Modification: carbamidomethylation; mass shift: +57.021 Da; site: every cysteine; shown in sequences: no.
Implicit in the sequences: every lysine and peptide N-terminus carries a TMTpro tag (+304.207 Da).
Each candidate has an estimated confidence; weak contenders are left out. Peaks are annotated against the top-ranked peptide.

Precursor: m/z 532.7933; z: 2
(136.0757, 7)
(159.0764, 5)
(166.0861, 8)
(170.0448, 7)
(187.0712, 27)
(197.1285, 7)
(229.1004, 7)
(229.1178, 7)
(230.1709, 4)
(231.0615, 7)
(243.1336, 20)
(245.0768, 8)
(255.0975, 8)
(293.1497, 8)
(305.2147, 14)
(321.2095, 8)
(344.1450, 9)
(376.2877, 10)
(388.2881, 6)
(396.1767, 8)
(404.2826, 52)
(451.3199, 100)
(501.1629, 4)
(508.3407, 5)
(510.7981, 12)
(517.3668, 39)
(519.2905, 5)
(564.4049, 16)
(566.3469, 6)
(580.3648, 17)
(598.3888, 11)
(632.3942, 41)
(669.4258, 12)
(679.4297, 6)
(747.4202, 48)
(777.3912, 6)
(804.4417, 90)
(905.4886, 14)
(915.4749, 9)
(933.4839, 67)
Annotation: 804.4417 b5, 933.4839 b6, 404.2826 b1, 747.4202 b4, 632.3942 b3, 517.3668 b2, 187.0712 internal-GE, 243.1336 y2-H2O, 305.2147 whole tag, 905.4886 a6, 376.2877 a1, 344.1450 internal-LDD, 915.4749 b6-H2O, 231.0615 internal-DD, 229.1178 internal-LD, 159.0764 internal-GE-CO
Best hit: VLDDGEL
Match probability: 98%
Molecular formula: C40[13C]7H78N8[15N]2O17; Error: -0.1 ppm; Matched intensity: 61%; Organism: Mus musculus; Observed mass: 1063.572 Da

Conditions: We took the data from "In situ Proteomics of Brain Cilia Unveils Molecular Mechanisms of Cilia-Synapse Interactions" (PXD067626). The material is from Mus musculus. Sample conditions: extract: streptavidin-enriched biotinylated proteins; fraction: fraction 1. The protease here was trypsin. Fragmentation by HCD.